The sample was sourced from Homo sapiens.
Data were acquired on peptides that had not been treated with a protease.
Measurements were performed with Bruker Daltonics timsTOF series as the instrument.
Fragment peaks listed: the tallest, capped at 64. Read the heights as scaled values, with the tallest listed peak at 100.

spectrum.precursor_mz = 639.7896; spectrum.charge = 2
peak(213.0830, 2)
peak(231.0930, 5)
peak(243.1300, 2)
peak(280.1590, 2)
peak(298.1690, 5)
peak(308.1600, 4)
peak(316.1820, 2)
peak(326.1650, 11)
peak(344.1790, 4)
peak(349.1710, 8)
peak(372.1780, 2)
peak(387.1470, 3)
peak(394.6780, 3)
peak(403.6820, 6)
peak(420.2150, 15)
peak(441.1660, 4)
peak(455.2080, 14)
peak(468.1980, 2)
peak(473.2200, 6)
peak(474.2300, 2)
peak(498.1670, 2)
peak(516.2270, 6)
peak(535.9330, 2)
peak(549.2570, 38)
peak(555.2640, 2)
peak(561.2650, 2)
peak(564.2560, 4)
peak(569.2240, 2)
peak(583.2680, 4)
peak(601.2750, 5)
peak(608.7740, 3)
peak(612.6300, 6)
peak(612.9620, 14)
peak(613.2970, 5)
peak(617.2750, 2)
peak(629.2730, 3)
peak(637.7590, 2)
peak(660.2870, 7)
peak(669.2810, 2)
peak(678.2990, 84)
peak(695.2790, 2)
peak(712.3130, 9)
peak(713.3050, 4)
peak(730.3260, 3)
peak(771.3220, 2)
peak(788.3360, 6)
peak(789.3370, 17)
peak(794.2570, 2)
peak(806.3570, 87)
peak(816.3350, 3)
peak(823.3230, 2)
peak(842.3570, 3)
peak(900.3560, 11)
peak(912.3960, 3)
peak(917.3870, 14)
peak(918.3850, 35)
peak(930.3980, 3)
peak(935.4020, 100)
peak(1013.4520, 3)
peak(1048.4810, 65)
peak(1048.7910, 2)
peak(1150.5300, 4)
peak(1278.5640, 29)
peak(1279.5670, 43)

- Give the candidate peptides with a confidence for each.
  1. ETIEQEEASSR - 0.99

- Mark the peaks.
  b2-H2O: 213.0830
b2: 231.0930
int IE: 243.1300
a3: 316.1820
b3-H2O: 326.1650
b3: 344.1790
int EQE: 387.1470
y7-H2O 2+: 394.6780
y7 2+: 403.6820
y4: 420.2150
b4-H2O: 455.2080
y8 2+: 468.1980
b4: 473.2200
b4 isotope: 474.2300
y9-NH3 2+: 516.2270
y5: 549.2570
b5-H2O: 583.2680
b5: 601.2750
y6-H2O: 660.2870
y6: 678.2990
b6-H2O: 712.3130
b6-H2O isotope: 713.3050
b6: 730.3260
y7-NH3: 789.3370
y7: 806.3570
b8-H2O: 912.3960
y8-H2O: 917.3870
b8: 930.3980
y8: 935.4020
y9: 1048.4810
precursor: 1278.5640
precursor isotope: 1279.5670